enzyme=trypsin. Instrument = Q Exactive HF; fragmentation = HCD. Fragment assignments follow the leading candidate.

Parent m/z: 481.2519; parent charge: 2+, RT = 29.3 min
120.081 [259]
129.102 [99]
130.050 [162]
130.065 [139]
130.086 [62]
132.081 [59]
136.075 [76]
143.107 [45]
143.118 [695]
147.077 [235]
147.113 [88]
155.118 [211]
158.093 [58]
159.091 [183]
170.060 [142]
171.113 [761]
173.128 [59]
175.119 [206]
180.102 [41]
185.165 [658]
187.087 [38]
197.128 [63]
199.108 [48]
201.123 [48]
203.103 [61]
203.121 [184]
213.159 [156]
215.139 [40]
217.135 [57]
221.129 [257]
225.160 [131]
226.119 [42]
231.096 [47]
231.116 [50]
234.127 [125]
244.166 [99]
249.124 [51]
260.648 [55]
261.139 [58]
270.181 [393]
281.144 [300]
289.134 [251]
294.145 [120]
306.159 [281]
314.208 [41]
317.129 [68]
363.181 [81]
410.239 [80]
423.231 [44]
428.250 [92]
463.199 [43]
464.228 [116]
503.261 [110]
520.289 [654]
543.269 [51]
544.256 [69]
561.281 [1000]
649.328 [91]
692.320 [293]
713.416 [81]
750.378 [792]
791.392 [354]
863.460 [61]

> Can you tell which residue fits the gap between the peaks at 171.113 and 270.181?
gap=99.068; residue=valine (V); residue mass=99.068

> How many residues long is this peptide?
9 residues long.

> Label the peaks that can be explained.
* 175.119 = y1+ +R
* 363.181 = y3+ +MG
* 464.228 = y4+ +T
* 561.281 = y5+ +P
* 281.144 = y5++
* 692.320 = y6+ +M
* 791.392 = y7+ +V
* 171.113 = b2+ +AV
* 270.181 = b3+ +V
* 158.093 = y1-NH3+
* 543.269 = y5-H2O+
* 544.256 = y5-NH3+
* 143.118 = a2+

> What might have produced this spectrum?
1) AVVMPTMGR	almost certain

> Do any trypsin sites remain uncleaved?
Zero.